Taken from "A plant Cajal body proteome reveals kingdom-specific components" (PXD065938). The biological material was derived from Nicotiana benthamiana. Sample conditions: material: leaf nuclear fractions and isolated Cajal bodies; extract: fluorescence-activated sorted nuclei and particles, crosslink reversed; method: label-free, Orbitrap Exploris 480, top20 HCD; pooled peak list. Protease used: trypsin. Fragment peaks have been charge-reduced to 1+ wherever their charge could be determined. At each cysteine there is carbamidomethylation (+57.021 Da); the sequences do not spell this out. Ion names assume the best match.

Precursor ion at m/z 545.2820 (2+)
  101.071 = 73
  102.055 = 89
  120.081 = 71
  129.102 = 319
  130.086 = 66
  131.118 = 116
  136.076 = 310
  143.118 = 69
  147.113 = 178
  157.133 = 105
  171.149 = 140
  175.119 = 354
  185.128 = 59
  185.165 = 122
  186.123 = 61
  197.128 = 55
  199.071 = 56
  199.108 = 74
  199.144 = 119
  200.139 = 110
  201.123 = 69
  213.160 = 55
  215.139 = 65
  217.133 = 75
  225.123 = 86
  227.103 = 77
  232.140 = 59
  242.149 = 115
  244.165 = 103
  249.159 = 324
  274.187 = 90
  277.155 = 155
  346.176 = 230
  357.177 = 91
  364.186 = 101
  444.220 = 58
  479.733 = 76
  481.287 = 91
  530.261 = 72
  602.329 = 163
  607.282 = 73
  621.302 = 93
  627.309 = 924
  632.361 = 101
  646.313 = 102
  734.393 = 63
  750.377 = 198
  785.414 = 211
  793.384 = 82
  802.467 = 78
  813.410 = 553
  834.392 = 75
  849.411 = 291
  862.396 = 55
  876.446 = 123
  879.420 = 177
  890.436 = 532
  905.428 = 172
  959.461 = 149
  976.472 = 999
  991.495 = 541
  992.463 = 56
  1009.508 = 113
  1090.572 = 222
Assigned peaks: 175.12: y1; 530.26: y4; 627.31: y5; 813.41: y7; 976.47: y8; 277.16: b2; 364.19: b3; 479.73: y8-H2O++; 346.18: b3-H2O; 249.16: a2; 102.06: immonium E; 136.08: immonium Y
Candidates, best first:
1. LYSVPPEER (99%)
Modified residues: none
Calculated mass: 1088.5502 Da
Precursor mass error: -0.7 ppm
Cleavages seen: 6 of 8
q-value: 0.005
Order taken from the database: P6-E8